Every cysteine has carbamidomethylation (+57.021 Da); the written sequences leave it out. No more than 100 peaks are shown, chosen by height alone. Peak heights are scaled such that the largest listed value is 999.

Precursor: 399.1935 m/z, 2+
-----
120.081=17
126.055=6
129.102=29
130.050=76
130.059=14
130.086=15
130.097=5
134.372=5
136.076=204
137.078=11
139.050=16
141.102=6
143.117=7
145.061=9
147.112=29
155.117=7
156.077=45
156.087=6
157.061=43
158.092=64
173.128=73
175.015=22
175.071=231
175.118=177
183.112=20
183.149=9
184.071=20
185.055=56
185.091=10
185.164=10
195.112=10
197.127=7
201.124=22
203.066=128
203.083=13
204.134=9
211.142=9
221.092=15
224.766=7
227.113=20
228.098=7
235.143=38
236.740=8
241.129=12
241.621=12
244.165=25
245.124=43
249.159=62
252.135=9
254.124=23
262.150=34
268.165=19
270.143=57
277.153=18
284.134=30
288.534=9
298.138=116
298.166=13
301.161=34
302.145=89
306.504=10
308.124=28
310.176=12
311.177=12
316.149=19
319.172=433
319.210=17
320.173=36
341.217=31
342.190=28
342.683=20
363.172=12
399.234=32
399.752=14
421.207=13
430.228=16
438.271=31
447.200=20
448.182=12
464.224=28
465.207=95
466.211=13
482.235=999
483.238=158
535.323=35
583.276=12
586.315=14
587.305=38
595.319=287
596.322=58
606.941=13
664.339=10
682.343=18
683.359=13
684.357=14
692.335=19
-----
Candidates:
1. DSLYGSR 0.99
Molecular formula: C33H52N10O13
Theoretical neutral mass: 796.3715 Da
Error: +1.1 ppm
Matched intensity: 76%
Residues whose order the peaks leave open: none
Interpreted peaks:
482.235 → y4
319.172 → y3
595.319 → y5
175.071 → a2
136.076 → Y immonium
175.118 → y1
483.238 → y4 13C
203.066 → b2
298.138 → b3-H2O
465.207 → y4-NH3
302.145 → y3-NH3
173.128 → SL-CO internal
158.092 → y1-NH3
249.159 → LY-CO internal
596.322 → y5 13C
185.055 → b2-H2O
245.124 → y2-NH3
320.173 → y3 13C
301.161 → y3-H2O
262.150 → y2
464.224 → y4-H2O
308.124 → YGS internal
201.124 → SL internal
183.112 → SL-H2O internal
316.149 → b3
682.343 → y6
277.153 → LY internal
221.092 → YG internal
466.211 → y4-NH3 13C
298.166 → y5++
421.207 → SLYG internal
241.621 → y4++
137.078 → Y immonium 13C
664.339 → y6-H2O
145.061 → GS internal

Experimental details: Species sampled: Homo sapiens. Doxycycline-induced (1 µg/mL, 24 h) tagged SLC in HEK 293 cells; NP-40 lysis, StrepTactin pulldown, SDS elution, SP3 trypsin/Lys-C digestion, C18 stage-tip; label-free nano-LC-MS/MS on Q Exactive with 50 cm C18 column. Experimental condition: strain: HEK 293 Jump In T-REx; material: cells; genotype: overexpression of strep-HA-tagged SLC15A3; treatment: doxycycline induction; dose: 1 µg/mL doxycycline; time: 24 h induction; medium: high-glucose DMEM with 10% FBS; extract: StrepTactin affinity purification. The sample was digested using trypsin. Fragmentation was carried out by HCD, with Q Exactive as the instrument.